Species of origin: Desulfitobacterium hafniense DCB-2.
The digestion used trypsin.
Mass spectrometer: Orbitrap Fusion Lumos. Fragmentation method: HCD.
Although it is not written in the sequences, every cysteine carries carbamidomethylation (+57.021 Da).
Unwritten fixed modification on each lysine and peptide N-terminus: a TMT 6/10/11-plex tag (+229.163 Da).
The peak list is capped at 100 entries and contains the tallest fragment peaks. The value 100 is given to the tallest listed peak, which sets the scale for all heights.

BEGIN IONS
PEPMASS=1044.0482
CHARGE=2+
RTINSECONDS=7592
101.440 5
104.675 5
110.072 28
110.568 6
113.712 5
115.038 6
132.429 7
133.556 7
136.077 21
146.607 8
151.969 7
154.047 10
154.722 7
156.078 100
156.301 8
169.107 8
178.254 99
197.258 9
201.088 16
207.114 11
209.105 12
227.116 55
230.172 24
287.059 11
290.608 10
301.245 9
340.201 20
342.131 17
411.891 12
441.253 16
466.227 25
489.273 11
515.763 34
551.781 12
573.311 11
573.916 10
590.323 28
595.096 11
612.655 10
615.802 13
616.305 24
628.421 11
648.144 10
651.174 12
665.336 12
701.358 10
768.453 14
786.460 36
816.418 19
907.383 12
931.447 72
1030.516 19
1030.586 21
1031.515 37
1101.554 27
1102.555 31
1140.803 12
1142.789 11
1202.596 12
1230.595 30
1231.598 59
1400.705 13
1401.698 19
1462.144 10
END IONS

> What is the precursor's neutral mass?
That works out to 2086.082 Da: (m/z − 1.00728) × 2.

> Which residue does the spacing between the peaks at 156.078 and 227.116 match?
The residue matching the gap of 71.038 is alanine (A), residue mass 71.037.

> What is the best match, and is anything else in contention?
VCTPEDVAEVAYALIAH
Match confidence: 0.99

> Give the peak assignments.
imm(H): 110.072
imm(Y): 136.077
y1+: 156.078
y2-H2O+: 209.105
y2+: 227.116
cleaved tag: 230.172
a1+: 301.245
y3+: 340.201
internal PED: 342.131
b2+: 489.273
b3+: 590.323
b5+: 816.418
b6+: 931.447
b7+: 1030.516
b8+: 1101.554
b8+ isotope: 1102.555
a9+: 1202.596
b9+: 1230.595
b11+: 1400.705
b11+ isotope: 1401.698